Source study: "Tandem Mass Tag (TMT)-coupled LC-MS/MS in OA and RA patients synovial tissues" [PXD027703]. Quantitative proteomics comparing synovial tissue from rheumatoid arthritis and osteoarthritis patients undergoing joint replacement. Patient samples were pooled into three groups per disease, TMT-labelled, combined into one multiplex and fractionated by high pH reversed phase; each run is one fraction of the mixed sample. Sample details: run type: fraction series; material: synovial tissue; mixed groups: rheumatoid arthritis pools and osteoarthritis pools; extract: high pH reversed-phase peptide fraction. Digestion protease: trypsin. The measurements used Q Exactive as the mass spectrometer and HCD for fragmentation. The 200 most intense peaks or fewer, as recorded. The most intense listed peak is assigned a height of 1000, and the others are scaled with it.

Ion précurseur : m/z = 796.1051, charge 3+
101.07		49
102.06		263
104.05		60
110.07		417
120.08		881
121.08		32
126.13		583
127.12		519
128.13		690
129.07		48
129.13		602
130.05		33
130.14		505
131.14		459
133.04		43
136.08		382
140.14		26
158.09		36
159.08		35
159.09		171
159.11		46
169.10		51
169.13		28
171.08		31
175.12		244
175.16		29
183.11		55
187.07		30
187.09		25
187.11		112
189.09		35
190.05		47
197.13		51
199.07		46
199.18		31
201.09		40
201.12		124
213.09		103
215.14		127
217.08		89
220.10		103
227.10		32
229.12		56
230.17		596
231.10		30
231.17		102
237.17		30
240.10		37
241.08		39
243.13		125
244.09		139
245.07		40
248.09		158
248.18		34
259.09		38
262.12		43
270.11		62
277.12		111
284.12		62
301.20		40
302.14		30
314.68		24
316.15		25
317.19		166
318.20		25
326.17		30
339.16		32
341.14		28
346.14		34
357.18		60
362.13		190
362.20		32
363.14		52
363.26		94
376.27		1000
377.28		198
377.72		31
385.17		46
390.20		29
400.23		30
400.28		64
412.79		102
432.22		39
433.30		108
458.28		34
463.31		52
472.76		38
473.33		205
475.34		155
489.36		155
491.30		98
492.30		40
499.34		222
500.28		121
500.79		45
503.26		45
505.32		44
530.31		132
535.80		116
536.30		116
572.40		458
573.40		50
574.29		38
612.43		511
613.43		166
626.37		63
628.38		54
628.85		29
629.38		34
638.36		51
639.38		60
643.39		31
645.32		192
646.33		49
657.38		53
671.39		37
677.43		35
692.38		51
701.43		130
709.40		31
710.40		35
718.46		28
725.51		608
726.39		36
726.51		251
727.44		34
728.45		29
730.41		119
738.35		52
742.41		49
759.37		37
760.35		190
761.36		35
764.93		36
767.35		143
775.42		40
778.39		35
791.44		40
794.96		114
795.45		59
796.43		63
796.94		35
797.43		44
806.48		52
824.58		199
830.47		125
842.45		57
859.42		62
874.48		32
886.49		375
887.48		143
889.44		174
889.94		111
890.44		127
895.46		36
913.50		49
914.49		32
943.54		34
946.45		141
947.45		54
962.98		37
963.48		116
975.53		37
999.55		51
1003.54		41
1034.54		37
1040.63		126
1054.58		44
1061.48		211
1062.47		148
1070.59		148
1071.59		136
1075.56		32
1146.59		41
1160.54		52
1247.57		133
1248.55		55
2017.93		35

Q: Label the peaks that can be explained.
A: 175.12 = y1, 317.19 = y3, 432.22 = y4, 503.26 = y5, 574.29 = y6, 645.32 = y7, 760.35 = y8, 859.42 = y9, 946.45 = y10, 1061.48 = y11, 1160.54 = y12, 1247.57 = y13, 301.20 = b1, 400.28 = b2, 499.34 = b3, 612.43 = b4, 725.51 = b5, 824.58 = b6, 1040.63 = b8, 158.09 = y1-NH3, 1034.54 = y21-H2O²⁺, 316.15 = int(VTD), 357.18 = int(VDAA), 230.17 = whole tag, 126.13 = reporter, 127.12 = reporter, 128.13 = reporter, 129.13 = reporter, 130.14 = reporter, 131.14 = reporter, 231.17 = whole tag+i, 318.20 = y3+i, 613.43 = b4+i, 646.33 = y7+i, 761.36 = y8+i, 947.45 = y10+i, 1062.47 = y11+i

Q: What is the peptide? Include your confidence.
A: [TMT6plex]-AVVILVTDVSVDSVDAAADAAR
Estimated confidence: secure, 99%

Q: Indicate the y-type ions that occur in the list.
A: y1, y3, y4, y5, y6, y7, y8, y9, y10, y11, y12 and y13.

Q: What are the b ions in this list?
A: b1, b2, b3, b4, b5, b6 and b8.